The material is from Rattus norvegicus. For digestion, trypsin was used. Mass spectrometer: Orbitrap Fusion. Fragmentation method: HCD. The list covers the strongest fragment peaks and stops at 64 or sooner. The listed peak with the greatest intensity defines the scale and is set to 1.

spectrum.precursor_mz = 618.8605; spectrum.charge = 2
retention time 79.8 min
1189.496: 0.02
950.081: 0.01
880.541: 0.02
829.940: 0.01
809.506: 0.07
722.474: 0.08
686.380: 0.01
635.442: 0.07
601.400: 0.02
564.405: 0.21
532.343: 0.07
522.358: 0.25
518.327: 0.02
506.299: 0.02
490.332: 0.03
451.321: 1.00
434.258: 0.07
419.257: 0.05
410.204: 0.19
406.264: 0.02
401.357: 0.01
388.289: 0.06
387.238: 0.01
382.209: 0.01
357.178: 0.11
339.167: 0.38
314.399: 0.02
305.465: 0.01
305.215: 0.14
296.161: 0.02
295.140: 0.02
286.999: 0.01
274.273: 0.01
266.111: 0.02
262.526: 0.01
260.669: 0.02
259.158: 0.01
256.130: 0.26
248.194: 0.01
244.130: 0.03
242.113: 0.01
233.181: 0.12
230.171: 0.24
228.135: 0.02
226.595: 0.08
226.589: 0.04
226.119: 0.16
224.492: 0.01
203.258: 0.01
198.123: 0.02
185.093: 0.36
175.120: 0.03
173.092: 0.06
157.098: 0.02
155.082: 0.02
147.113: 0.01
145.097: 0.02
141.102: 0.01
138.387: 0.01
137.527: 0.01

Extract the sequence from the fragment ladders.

A neutral mass of 1235.706 Da follows from the precursor at m/z 618.8605 with charge 2+.

In the y series, reading runs from the C-terminus and begins at water plus a proton (19.018):
y1 451.321: +432.303 = K(+304.21)
y2 564.405: +113.084 = L/I
y3 635.442: +71.037 = A
y4 722.474: +87.032 = S
y5 809.506: +87.032 = S
y6 880.541: +71.035 = A
Final y -> MH+: 356.17 = a gap (residues unknown)

The b series goes from the N-terminus, and its starting value is a proton (1.007):
b2 185.093: +184.086 = a gap (could be P + S, in either order)
b3 256.130: +71.037 = A
b4 357.178: +101.048 = T

Together the steps give (184.086 Da)ATASSALK[TMTpro], with each open stretch written as its mass. L stands for leucine or isoleucine, which have the same mass.

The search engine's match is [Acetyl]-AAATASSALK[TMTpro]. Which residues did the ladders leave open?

Gap 184.086 -> [Acetyl]-AA (184.085)
Calculated mass 1235.705 Da; observed 1235.706 Da.

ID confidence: very high, 99%
Labelled peaks:
* 451.321 = y1 +K[TMTpro]
* 564.405 = y2 +L
* 635.442 = y3 +A
* 722.474 = y4 +S
* 809.506 = y5 +S
* 880.541 = y6 +A
* 185.093 = b2 +[Acetyl]-AA
* 256.130 = b3 +A
* 357.178 = b4 +T
* 339.167 = b4-H2O
* 410.204 = b5-H2O
* 157.098 = a2
* 228.135 = a3
* 145.097 = int(AT-CO)
* 155.082 = int(AT-H2O)
* 173.092 = int(AT)
* 226.119 = int(AAT-H2O)
* 244.130 = int(AAT)
* 305.215 = intact tag